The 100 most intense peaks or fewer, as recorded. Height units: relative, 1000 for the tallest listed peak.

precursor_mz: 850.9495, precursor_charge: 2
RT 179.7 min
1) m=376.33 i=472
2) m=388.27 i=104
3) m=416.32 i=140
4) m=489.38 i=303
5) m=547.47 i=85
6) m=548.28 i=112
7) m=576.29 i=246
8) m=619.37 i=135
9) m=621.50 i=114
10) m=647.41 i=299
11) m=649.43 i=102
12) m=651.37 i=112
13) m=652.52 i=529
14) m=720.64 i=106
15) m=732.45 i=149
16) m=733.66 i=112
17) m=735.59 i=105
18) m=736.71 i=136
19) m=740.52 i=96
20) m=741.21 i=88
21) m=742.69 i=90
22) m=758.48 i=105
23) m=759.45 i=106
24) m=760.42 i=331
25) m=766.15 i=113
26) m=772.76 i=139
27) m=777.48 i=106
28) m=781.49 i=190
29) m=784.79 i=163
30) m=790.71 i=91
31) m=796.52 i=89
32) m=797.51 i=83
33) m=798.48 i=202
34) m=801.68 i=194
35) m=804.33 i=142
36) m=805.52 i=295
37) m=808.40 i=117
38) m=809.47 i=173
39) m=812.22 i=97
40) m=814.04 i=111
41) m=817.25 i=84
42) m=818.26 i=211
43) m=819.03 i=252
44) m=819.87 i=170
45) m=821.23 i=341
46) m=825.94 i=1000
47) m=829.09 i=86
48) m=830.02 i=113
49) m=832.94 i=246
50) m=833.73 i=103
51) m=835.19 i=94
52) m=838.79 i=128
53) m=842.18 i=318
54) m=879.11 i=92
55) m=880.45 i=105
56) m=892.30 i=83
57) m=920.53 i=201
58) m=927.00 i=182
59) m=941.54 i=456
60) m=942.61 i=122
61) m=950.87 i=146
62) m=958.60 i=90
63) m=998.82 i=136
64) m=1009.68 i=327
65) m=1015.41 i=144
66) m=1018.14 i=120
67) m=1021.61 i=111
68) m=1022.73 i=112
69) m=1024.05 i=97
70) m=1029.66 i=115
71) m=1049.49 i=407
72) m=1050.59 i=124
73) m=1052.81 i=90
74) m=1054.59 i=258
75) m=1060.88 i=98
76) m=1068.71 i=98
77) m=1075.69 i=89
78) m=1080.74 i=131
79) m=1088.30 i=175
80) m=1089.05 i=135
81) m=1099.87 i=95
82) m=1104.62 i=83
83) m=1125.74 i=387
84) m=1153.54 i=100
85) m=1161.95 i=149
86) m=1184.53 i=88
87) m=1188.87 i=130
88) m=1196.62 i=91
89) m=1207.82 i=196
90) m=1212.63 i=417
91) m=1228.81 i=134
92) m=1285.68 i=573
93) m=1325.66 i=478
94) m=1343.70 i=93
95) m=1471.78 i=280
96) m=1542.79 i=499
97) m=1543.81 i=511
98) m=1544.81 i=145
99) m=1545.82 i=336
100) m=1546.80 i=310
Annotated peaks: y(1) +K[TMT6plex] at 376.33; y(2) +L at 489.38; y(3) +Y at 652.52; y(4) +E at 781.49; y(5) +C[Carbamidomethyl] at 941.54; y(6) +L at 1054.59; y(7) +A at 1125.74; y(8) +C[Carbamidomethyl] at 1285.68; b(1) +[TMT6plex]-W at 416.32; b(2) +C[Carbamidomethyl] at 576.29; b(3) +A at 647.41; b(4) +L at 760.42; b(5) +C[Carbamidomethyl] at 920.53; b(6) +E at 1049.49; b(7) +Y at 1212.63; b(8) +L at 1325.66; a(1) at 388.27; a(2) at 548.28; a(3) at 619.37; precursor-H2O^2 at 842.18; y(5) 13C at 942.61; b(6) 13C at 1050.59
Proposed peptide: [TMT6plex]-WC[Carbamidomethyl]ALC[Carbamidomethyl]EYLK[TMT6plex]
ID confidence: 99%
Chemical formula: C72[13C]8H123N15[15N]2O19S2
Cleavages seen: 8 of 8
Protein: Condensin complex subunit 3 (NCAPG, Q9BPX3)
Organism: Homo sapiens
Observed mass: 1699.884 Da

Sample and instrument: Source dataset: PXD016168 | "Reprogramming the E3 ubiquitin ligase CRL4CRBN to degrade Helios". Material from Homo sapiens was analysed. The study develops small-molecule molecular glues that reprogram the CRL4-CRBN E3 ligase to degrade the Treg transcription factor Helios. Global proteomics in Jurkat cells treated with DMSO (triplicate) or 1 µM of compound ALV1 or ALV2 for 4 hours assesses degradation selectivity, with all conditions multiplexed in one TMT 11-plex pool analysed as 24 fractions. Peptides were generated by digestion with trypsin. The spectra come from Orbitrap Fusion Lumos, and fragmentation was by CID. Fragment tolerance: 0.5 m/z.